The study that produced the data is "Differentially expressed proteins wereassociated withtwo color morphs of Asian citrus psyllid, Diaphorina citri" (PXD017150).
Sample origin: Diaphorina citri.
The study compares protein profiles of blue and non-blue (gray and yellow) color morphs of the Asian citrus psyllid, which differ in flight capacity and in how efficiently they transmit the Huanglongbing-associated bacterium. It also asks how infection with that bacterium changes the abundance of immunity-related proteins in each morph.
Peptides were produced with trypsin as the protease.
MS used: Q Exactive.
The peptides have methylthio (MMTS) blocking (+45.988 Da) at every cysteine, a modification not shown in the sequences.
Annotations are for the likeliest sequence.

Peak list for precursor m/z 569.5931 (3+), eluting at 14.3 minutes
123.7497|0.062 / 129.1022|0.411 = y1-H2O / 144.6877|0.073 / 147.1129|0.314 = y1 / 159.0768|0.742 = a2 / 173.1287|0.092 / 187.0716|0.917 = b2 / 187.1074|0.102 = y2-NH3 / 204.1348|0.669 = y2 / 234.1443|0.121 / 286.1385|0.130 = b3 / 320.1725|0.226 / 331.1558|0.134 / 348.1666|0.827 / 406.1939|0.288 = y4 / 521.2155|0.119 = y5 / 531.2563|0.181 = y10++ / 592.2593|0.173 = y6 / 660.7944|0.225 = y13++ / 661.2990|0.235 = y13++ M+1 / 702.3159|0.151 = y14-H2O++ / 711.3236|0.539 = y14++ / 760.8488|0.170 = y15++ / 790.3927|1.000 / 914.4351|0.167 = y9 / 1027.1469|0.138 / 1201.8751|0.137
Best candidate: DAVTGSDFGHKADSDGK [99%]
Chemical formula: C70H107N21O29 | Error: +1.8 ppm | Bond coverage: 10 of 16 | Residues the ladder does not order: D1-A2, G5-D7, G9-K11, S14-D15